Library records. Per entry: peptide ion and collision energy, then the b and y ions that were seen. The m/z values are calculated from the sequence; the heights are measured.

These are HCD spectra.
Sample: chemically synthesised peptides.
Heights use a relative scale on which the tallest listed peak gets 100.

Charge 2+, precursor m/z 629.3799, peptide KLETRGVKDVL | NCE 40
(132.10 : 40) <y1>
(231.17 : 24) <y2>
(242.19 : 20) <b2>
(343.20 : 12) <b6^2>
(371.23 : 16) <b3>
(456.78 : 24) <b8^2>
(474.29 : 20) <y4>
(514.30 : 100) <b9^2>
(563.83 : 28) <b10^2>
(628.38 : 24) <b5>
(685.40 : 12) <b6>
(784.47 : 76) <b7>
(887.53 : 32) <y8>
(912.56 : 32) <b8>
(1016.57 : 80) <y9>
(1027.59 : 72) <b9>
(1129.66 : 64) <y10>

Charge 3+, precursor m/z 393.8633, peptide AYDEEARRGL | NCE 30
(132.10 : 3) <y1>
(189.12 : 2) <y2>
(235.11 : 2) <b2>
(286.68 : 9) <y5^2>
(345.22 : 2) <y3>
(351.21 : 7) <y6^2>
(415.73 : 33) <y7^2>
(473.24 : 100) <y8^2>
(554.77 : 62) <y9^2>

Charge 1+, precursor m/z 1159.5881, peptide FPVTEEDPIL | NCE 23
(342.24 : 6) <y3>
(344.20 : 3) <b3>
(457.27 : 4) <y4>
(574.29 : 8) <b5>
(703.33 : 17) <b6>
(816.40 : 11) <y7>
(818.36 : 100) <b7>
(915.41 : 3) <b8>
(1012.52 : 3) <y9>
(1028.49 : 34) <b9>

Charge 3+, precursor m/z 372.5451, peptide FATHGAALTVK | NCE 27
(147.11 : 33) <y1>
(219.11 : 6) <b2>
(229.11 : 6) <b4^2>
(246.18 : 13) <y2>
(257.62 : 2) <b5^2>
(293.14 : 2) <b6^2>
(347.23 : 14) <y3>
(398.74 : 100) <y8^2>
(449.26 : 34) <y9^2>
(457.22 : 1) <b4>
(460.31 : 7) <y4>
(484.78 : 64) <y10^2>
(514.24 : 2) <b5>
(531.35 : 11) <y5>
(585.28 : 5) <b6>
(602.39 : 8) <y6>
(656.32 : 9) <b7>
(659.41 : 54) <y7>
(769.40 : 4) <b8>
(796.47 : 8) <y8>
(870.45 : 1) <b9>

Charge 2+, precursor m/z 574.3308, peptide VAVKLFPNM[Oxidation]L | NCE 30
(132.10 : 14) <y1>
(171.11 : 62) <b2>
(270.18 : 11) <b3>
(279.14 : 29) <y2>
(378.24 : 11) <b7^2>
(398.28 : 8) <b4>
(435.27 : 34) <b8^2>
(490.23 : 100) <y4>
(508.78 : 29) <b9^2>
(511.36 : 27) <b5>
(637.30 : 17) <y5>
(658.43 : 74) <b6>
(869.52 : 47) <b8>
(878.48 : 11) <y7>
(977.55 : 31) <y8>
(1016.56 : 8) <b9>
(1048.59 : 15) <y9>

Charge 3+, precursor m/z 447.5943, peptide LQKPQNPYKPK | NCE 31
(147.11 : 24) <y1>
(242.15 : 29) <b2>
(244.17 : 100) <y2>
(316.69 : 34) <y5^2>
(370.24 : 4) <b3>
(372.26 : 18) <y3>
(373.71 : 3) <y6^2>
(403.73 : 2) <b7^2>
(437.74 : 3) <y7^2>
(485.26 : 3) <b8^2>
(486.27 : 50) <y8^2>
(535.32 : 14) <y4>
(550.32 : 87) <y9^2>
(595.36 : 8) <b5>
(597.84 : 16) <b10^2>
(614.35 : 24) <y10^2>
(632.38 : 75) <y5>
(709.40 : 7) <b6>
(746.42 : 17) <y6>
(874.48 : 3) <y7>
(969.52 : 3) <b8>
(971.53 : 66) <y8>

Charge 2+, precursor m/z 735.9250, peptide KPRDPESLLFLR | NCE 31
(175.12 : 52) <y1>
(226.15 : 6) <b2>
(288.20 : 5) <y2>
(382.26 : 15) <b3>
(435.27 : 2) <y3>
(462.25 : 11) <b8^2>
(497.28 : 74) <b4>
(518.79 : 16) <b9^2>
(592.33 : 14) <b10^2>
(623.35 : 35) <y10^2>
(648.87 : 9) <b11^2>
(671.88 : 34) <y11^2>
(723.38 : 13) <b6>
(748.47 : 18) <y6>
(810.41 : 2) <b7>
(923.49 : 7) <b8>
(974.57 : 100) <y8>
(1036.58 : 16) <b9>
(1089.59 : 21) <y9>
(1183.65 : 8) <b10>
(1296.73 : 13) <b11>